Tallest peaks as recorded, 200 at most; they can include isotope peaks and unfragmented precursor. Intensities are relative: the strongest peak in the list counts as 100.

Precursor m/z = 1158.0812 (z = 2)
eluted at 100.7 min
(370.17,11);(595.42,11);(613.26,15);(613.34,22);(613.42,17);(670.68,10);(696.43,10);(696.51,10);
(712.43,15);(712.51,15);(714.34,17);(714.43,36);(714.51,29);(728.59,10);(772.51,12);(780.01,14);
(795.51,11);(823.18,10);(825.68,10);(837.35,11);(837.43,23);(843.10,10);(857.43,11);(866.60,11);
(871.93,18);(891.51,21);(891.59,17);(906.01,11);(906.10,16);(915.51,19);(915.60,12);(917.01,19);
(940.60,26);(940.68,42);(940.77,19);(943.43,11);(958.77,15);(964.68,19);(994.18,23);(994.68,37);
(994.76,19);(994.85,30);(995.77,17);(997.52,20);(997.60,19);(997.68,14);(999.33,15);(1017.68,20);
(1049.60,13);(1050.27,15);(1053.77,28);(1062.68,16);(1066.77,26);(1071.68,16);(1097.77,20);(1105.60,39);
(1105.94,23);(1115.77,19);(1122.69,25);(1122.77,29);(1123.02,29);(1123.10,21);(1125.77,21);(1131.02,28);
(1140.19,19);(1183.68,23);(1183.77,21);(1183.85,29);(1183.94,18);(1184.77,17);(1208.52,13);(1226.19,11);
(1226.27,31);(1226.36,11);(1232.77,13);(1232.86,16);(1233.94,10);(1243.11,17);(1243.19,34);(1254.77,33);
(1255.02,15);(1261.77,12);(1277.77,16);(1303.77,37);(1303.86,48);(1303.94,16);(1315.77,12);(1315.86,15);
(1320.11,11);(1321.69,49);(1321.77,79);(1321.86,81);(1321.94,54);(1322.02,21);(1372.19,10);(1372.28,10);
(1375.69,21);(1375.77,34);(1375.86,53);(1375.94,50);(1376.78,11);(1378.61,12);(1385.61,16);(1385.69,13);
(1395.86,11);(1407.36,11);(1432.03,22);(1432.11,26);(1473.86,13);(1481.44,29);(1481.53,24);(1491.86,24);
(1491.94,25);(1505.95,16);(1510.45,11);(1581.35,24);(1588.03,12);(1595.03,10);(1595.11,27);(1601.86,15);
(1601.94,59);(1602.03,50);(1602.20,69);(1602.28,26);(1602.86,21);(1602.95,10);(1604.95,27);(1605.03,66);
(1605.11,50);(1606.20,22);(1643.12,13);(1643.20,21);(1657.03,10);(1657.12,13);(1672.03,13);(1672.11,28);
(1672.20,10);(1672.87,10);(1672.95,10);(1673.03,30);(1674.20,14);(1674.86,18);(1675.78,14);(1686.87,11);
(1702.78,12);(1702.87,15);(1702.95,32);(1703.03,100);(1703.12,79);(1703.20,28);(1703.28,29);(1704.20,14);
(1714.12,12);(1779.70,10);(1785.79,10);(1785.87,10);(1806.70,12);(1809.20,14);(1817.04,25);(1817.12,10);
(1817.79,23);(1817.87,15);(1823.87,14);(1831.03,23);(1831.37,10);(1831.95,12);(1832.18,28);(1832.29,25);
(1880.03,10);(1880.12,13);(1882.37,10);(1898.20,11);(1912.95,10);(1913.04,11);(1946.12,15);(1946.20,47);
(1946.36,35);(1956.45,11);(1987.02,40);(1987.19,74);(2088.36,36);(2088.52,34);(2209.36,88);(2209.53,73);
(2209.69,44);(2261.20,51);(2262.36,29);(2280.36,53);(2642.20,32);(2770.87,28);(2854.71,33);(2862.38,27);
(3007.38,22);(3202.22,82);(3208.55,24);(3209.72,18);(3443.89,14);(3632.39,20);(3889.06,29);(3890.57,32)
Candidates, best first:
- IC(cam)PIETPEGPNIGLINNLSTY (prob. 90%)
Modified residues: carbamidomethylation on C2
Formula: C102H163N25O34S
Calculated monoisotopic mass: 2314.1515 Da
Precursor error: -1.6 ppm
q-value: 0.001
Measured neutral mass: 2314.148 Da
Peptide ends: one end was not made by the enzyme
Annotation: 370.17 is y3+ | 994.68 is y9+ | 1375.86 is y13+ | 1602.20 is y15+ | 1703.03 is y16+ | 1832.18 is y17+ | 613.34 is b5+ | 714.43 is b6+ | 940.68 is b8+ | 997.52 is b9+ | 1321.86 is b12+ | 1491.94 is b14+ | 1605.03 is b15+ | 1946.20 is b18+ | 595.42 is b5-H2O+ | 696.43 is b6-H2O+ | 1303.86 is b12-H2O+ | 1473.86 is b14-H2O+ | 1588.03 is b15-NH3+

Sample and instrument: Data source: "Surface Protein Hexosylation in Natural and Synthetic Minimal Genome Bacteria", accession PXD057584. The study covers Mycoplasmoides genitalium G37 and Mycoplasma mycoides subsp. capri str. GM12. Conditions of this sample: strain: JCVI-Syn3A; material: membrane-enriched cell fraction; genotype: synthetic minimal genome; medium: SP4 medium with 3 mg/mL maltose; time: stationary phase; extract: trypsin/Lys-C digest, C18 cleanup. The digest was prepared with trypsin. Note that the instrument was LTQ Orbitrap Velos Pro. Fragment m/z values are accurate only to about 0.5.